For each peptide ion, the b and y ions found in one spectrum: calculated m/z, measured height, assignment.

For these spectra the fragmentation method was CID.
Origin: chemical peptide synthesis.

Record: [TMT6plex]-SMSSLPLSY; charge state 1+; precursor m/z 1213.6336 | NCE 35
```
448.243 <6> "b2"
479.250 <2> "y4"
535.275 <15> "b3"
592.334 <4> "y5"
622.307 <52> "b4"
735.391 <100> "b5"
832.444 <7> "b6"
945.528 <30> "b7"
1032.560 <33> "b8"
```

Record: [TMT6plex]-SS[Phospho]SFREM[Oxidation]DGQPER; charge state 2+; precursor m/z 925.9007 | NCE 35
```
401.214 <5> "y3"
484.201 <1> "b2"
489.203 <3> "y8++"
529.273 <1> "y4"
586.294 <100> "y5"
684.304 <2> "y11++"
701.321 <3> "y6"
718.301 <3> "b4"
725.797 <1> "b10++"
767.803 <5> "y12++"
838.845 <4> "b12++"
848.357 <13> "y7"
874.402 <4> "b5"
977.399 <2> "y8"
1003.445 <2> "b6"
1150.480 <3> "b7"
1265.507 <34> "b8"
1367.601 <2> "y11"
1450.587 <3> "b10"
1676.682 <3> "b12"
```

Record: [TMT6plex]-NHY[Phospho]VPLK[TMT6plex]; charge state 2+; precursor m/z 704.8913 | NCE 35
```
343.244 <2> "y4++"
344.213 <23> "b1"
376.276 <55> "y1"
412.189 <2> "b4++"
460.715 <3> "b5++"
481.272 <17> "b2"
489.360 <6> "y2"
517.257 <2> "b6++"
533.288 <5> "y6++"
586.413 <100> "y3"
685.481 <28> "y4"
724.302 <22> "b3"
823.370 <57> "b4"
920.423 <4> "b5"
928.511 <19> "y5"
1033.507 <34> "b6"
1065.570 <19> "y6"
```

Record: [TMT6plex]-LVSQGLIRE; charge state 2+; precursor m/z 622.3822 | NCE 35
```
304.162 <3> "y2"
343.254 <42> "b1"
358.208 <2> "y6++"
401.725 <1> "y7++"
417.246 <4> "y3"
442.323 <29> "b2"
529.355 <13> "b3"
530.330 <18> "y4"
548.856 <100> "b8++"
587.351 <17> "y5"
657.413 <11> "b4"
714.435 <31> "b5"
715.410 <22> "y6"
802.442 <41> "y7"
827.519 <48> "b6"
901.510 <53> "y8"
940.603 <24> "b7"
```

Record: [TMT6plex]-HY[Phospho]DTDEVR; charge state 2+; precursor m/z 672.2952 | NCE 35
```
274.187 <56> "y2"
367.229 <6> "b1"
403.230 <50> "y3"
413.670 <1> "b4++"
471.184 <12> "b5++"
518.257 <5> "y4"
535.705 <21> "b6++"
585.239 <9> "b7++"
610.259 <9> "b2"
619.305 <89> "y5"
725.286 <100> "b3"
734.332 <4> "y6"
826.333 <4> "b4"
941.360 <85> "b5"
977.361 <12> "y7"
1070.403 <59> "b6"
1169.471 <23> "b7"
```

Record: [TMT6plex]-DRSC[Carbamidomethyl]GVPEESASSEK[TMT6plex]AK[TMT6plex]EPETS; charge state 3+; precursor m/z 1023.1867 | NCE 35
```
345.197 <15> "b1"
433.193 <3> "y4"
460.250 <3> "y6++"
501.298 <9> "b2"
565.777 <6> "b8++"
588.330 <3> "b3"
630.298 <9> "b9++"
673.814 <32> "b10++"
709.333 <9> "b11++"
738.919 <15> "y9++"
748.361 <6> "b4"
752.849 <3> "b12++"
782.435 <32> "y10++"
796.365 <3> "b13++"
805.382 <12> "b5"
825.951 <21> "y11++"
860.886 <18> "b14++"
861.470 <18> "y12++"
904.451 <44> "b6"
904.986 <65> "y13++"
919.493 <26> "y6"
969.507 <79> "y14++"
990.531 <100> "y7"
1001.504 <44> "b7"
1039.515 <29> "b15++"
1075.033 <21> "b16++"
1082.555 <76> "y16++"
1130.546 <24> "b8"
1132.089 <15> "y17++"
1160.600 <12> "y18++"
1240.615 <26> "y19++"
1253.662 <24> "b17++"
1259.589 <26> "b9"
1284.131 <26> "y20++"
1318.184 <24> "b18++"
1346.621 <3> "b10"
1347.788 <12> "y8"
1362.182 <24> "y21++"
1417.658 <9> "b11"
1476.831 <6> "y9"
1504.690 <3> "b12"
1563.863 <6> "y10"
1650.895 <6> "y11"
1720.765 <12> "b14"
1721.932 <9> "y12"
```

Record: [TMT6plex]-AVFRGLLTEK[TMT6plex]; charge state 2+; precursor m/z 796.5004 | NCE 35
```
301.207 <29> "b1"
376.276 <100> "y1"
380.737 <1> "b5++"
400.276 <26> "b2"
416.771 <2> "y5++"
437.279 <3> "b6++"
445.281 <2> "y6++"
493.821 <2> "b7++"
505.318 <29> "y2"
523.332 <9> "y7++"
544.345 <4> "b8++"
547.344 <23> "b3"
596.866 <9> "y8++"
606.366 <46> "y3"
608.866 <22> "b9++"
646.400 <9> "y9++"
703.445 <44> "b4"
719.450 <72> "y4"
760.467 <30> "b5"
832.534 <12> "y5"
873.551 <15> "b6"
889.556 <94> "y6"
986.635 <23> "b7"
1045.657 <10> "y7"
1087.682 <14> "b8"
1192.725 <13> "y8"
1216.725 <77> "b9"
1291.794 <11> "y9"
```

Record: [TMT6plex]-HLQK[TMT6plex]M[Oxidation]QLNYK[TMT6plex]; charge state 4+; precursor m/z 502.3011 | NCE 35
```
270.173 <2> "y2++"
304.690 <5> "b3++"
322.548 <5> "b4+++"
327.195 <2> "y3++"
367.229 <5> "b1"
371.560 <11> "b5+++"
376.276 <19> "y1"
383.737 <2> "y4++"
414.246 <80> "b6+++"
447.766 <2> "y5++"
451.941 <100> "b7+++"
466.944 <5> "y7+++"
480.313 <24> "b2"
483.318 <7> "b4++"
489.955 <59> "b8+++"
521.284 <1> "y6++"
539.339 <24> "y2"
544.310 <25> "b9+++"
547.325 <3> "y9+++"
556.836 <9> "b5++"
608.372 <4> "b3"
620.865 <8> "b6++"
653.382 <38> "y3"
677.407 <9> "b7++"
699.913 <2> "y7++"
734.429 <5> "b8++"
766.466 <4> "y4"
```

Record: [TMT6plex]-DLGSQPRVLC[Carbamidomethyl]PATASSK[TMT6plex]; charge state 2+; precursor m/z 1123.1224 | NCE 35
```
345.197 <1> "b1"
376.276 <2> "y1"
463.308 <2> "y2"
550.340 <3> "y3"
621.377 <3> "y4"
722.425 <2> "y5"
730.393 <4> "b5"
758.429 <4> "y12++"
822.459 <1> "y13++"
890.514 <7> "y7"
891.972 <3> "b15++"
894.485 <2> "y15++"
951.027 <100> "y16++"
983.547 <1> "b7"
1050.545 <3> "y8"
1082.616 <1> "b8"
1163.629 <2> "y9"
1195.700 <2> "b9"
1262.698 <2> "y10"
1355.730 <1> "b10"
1515.851 <4> "y12"
1523.820 <1> "b12"
1624.868 <1> "b13"
1695.905 <1> "b14"
1901.048 <2> "y16"
```

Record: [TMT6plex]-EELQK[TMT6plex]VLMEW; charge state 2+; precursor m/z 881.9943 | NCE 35
```
359.213 <3> "b1"
488.255 <7> "b2"
543.832 <19> "b5++"
593.366 <34> "b6++"
601.339 <5> "b3"
649.908 <58> "b7++"
677.333 <2> "y5"
715.428 <50> "b8++"
729.398 <5> "b4"
779.949 <100> "b9++"
1034.591 <4> "y6"
1086.656 <4> "b5"
1162.649 <4> "y7"
1185.724 <4> "b6"
1275.733 <6> "y8"
1298.808 <3> "b7"
1404.776 <4> "y9"
1429.849 <2> "b8"
```

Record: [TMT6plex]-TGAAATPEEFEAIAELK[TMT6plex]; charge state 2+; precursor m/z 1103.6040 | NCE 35
```
331.218 <3> "b1"
376.276 <13> "y1"
388.239 <9> "b2"
459.276 <29> "b3"
489.360 <20> "y2"
530.314 <40> "b4"
601.351 <49> "b5"
618.402 <14> "y3"
689.440 <33> "y4"
702.398 <72> "b6"
704.382 <2> "y10++"
802.524 <13> "y5"
803.432 <3> "y12++"
873.561 <20> "y6"
874.469 <7> "y14++"
928.494 <11> "b8"
1002.603 <9> "y7"
1057.536 <17> "b9"
1149.672 <17> "y8"
1204.605 <7> "b10"
1278.714 <11> "y9"
1333.647 <14> "b11"
1404.684 <13> "b12"
1407.757 <3> "y10"
1504.810 <100> "y11"
1517.769 <17> "b13"
1588.806 <10> "b14"
1605.857 <22> "y12"
1676.894 <13> "y13"
1717.848 <13> "b15"
1747.932 <9> "y14"
1818.969 <2> "y15"
1830.932 <7> "b16"
1875.990 <5> "y16"
```

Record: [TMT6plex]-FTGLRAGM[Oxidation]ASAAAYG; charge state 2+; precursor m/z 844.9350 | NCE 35
```
377.239 <5> "b1"
478.286 <3> "b2"
535.308 <3> "b3"
539.246 <1> "y6"
540.297 <1> "b8++"
606.296 <3> "y13++"
619.332 <4> "b10++"
648.392 <3> "b4"
654.850 <8> "b11++"
656.819 <2> "y14++"
690.369 <52> "b12++"
725.887 <100> "b13++"
804.493 <12> "b5"
875.530 <2> "b6"
932.552 <2> "b7"
1041.478 <2> "y11"
1079.587 <1> "b8"
1150.624 <2> "b9"
1154.562 <1> "y12"
1211.584 <3> "y13"
1237.656 <2> "b10"
1308.693 <2> "b11"
1312.631 <5> "y14"
1379.730 <3> "b12"
1450.767 <4> "b13"
```

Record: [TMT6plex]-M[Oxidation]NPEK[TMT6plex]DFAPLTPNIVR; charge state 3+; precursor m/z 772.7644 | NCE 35
```
564.332 <100> "y10++"
668.852 <25> "b7++"
717.344 <12> "b4"
800.475 <12> "y12++"
909.552 <75> "y8"
913.522 <12> "y14++"
970.544 <25> "y15++"
980.589 <12> "y9"
1071.587 <12> "b15++"
1127.657 <50> "y10"
```

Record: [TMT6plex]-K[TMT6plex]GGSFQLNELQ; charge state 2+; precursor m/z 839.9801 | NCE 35
```
468.289 <1> "b5++"
532.319 <11> "b6++"
587.428 <4> "b1"
588.861 <9> "b7++"
616.330 <1> "y5"
644.450 <3> "b2"
645.882 <28> "b8++"
701.471 <5> "b3"
710.403 <100> "b9++"
744.389 <5> "y6"
766.945 <80> "b10++"
788.503 <7> "b4"
891.457 <1> "y7"
935.571 <3> "b5"
1063.630 <7> "b6"
1176.714 <6> "b7"
1290.757 <2> "b8"
1419.800 <3> "b9"
1532.884 <1> "b10"
```